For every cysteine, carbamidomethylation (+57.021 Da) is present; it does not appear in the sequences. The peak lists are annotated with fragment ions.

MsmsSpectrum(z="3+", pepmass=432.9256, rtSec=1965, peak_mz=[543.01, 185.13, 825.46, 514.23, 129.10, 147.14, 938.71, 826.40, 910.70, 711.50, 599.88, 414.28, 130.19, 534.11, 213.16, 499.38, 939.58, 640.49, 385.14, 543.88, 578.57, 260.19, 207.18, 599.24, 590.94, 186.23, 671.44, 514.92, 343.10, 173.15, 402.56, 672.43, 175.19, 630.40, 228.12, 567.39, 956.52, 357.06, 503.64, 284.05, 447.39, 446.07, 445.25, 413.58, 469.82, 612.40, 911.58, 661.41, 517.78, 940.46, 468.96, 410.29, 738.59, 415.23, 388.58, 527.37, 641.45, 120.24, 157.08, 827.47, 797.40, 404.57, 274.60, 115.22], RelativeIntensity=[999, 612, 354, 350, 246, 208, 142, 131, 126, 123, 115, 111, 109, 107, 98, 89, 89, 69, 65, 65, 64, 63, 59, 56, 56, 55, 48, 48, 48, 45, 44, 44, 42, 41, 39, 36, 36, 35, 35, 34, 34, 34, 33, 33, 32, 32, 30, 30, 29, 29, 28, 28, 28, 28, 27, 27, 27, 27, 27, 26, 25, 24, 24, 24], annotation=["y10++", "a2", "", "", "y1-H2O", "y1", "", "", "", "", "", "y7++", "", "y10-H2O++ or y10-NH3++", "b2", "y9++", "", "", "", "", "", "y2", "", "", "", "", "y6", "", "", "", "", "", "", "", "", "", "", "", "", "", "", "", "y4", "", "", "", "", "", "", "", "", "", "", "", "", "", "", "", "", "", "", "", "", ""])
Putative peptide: VISGIRPEANLK (0.99)
Mods: none
Precursor mass error: -0.9 ppm
Backbone bonds with an ion: 7 of 11
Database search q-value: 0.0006
Observed mass: 1295.755 Da
Stretches of unproven order: V1-I2, G4-I5, P7-E8, A9-N10

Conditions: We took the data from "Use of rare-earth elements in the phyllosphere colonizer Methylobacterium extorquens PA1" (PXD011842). Sample organism: Methylorubrum extorquens PA1. Sample conditions: strain: PA1; material: bacterial cells. Digestion protease: trypsin. MS/MS on Orbitrap Fusion, fragmentation by HCD. MS2 resolution: low (0.5 m/z tolerance).